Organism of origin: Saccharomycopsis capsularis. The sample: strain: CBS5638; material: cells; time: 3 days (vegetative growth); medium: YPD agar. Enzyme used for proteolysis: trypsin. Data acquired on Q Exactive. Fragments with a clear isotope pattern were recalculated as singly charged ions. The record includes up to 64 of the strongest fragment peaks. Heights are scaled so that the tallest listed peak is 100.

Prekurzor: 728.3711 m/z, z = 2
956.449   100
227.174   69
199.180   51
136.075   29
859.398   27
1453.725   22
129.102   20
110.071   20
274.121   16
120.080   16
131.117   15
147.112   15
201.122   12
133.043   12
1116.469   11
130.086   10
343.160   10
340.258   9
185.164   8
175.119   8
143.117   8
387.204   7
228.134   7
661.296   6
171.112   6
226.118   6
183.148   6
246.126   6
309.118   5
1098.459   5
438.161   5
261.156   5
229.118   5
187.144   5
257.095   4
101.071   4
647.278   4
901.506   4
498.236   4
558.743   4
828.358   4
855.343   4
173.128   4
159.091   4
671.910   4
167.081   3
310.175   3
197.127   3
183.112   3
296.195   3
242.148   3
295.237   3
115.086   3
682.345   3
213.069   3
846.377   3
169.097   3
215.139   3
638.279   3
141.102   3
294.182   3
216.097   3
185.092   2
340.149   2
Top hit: LIIC(cam)PPTYGMYK
Reliability: 99%
Modifications: carbamidomethylation on C4 | Formula: C68H106N14O17S2 | Calculated mass: 1454.7302 Da | Share of listed intensity explained: 61% | Bonds covered: 8 of 11 | Source protein: histidinol-phosphate transaminase (DASC09_032070, A0AAV5QMN8)
Identified fragments: 147.112 [y1] | 310.175 [y2] | 498.236 [y4] | 661.296 [y5] | 859.398 [y7] | 956.449 [y8] | 558.743 [y9++] | 227.174 [b2] | 340.258 [b3] | 129.102 [y1-H2O] | 130.086 [y1-NH3] | 1098.459 [y9-H2O] | 199.180 [a2] | 246.126 [int IC(cam)-CO] | 274.121 [int IC(cam)] | 387.204 [int IIC(cam)] | 647.278 [int PPTYGM] | 133.043 [C(cam) immonium] | 136.075 [Y immonium]